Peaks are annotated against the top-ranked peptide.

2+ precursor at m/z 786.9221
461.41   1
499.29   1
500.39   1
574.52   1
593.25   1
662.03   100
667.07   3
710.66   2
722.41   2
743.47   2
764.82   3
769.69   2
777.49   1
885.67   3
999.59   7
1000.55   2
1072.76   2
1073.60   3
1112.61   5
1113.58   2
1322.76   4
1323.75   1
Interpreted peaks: 885.67: y7 | 999.59: y8 | 1112.61: y9 | 1322.76: y11 | 662.03: y11 2+ | 1000.55: y8 13C | 1113.58: y9 13C | 1323.75: y11 13C
Proposed peptides:
#1 SYPIINYEYAIVK, 0.99
Precursor mass error: +3.9 ppm; Explained intensity: 83%; Bonds covered: 4 of 12; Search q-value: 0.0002; Protein match: Phosphate-binding protein PstS (BAE27_10160, A0A1E7YL86); Protein's organism: Acidithiobacillus caldus

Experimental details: The sample derives from Acidithiobacillus caldus. The sample: strain: DSM 8584; genome: GCF_000175575.2; setting: axenic continuous culture, 38 °C; medium: Mackintosh basal salt medium with 5 mM potassium tetrathionate, pH 2.0. Digest: trypsin. Acquisition details: instrument LTQ Orbitrap Elite, fragmentation CID. The fragment scans are low resolution (about ±0.5 m/z).